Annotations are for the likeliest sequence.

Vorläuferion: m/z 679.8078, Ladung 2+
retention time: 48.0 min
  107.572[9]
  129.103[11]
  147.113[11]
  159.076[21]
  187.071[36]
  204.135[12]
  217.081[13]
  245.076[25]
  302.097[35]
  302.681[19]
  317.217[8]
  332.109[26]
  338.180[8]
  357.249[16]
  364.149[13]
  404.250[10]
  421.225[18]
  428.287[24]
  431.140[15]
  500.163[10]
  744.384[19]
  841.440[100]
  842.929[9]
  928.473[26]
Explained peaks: {"147.11": "y1", "357.25": "y3", "428.29": "y4", "744.38": "y8", "841.44": "y9", "421.23": "y9^2", "928.47": "y10", "187.07": "b2", "302.10": "b3", "431.14": "b4", "129.10": "y1-H2O", "500.16": "b5-H2O", "159.08": "a2", "217.08": "ES internal", "245.08": "DE internal", "332.11": "DES internal"}
Sequence: DADESPGSGDAPLK
Conf.: 99%
Other candidates: none close
Mods: none
Calculated monoisotopic mass: 1357.5998 Da
Share of listed intensity explained: 82%
Backbone bonds with an ion: 8 of 13
From protein: Calmegin (Clgn, P52194)
Protein's organism: Mus musculus
Measured neutral mass: 1357.601 Da

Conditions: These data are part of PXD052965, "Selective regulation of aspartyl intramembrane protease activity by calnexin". The sample was taken from Mus musculus. Digestion was done with trypsin. The mass spectrometer was Q Exactive HF.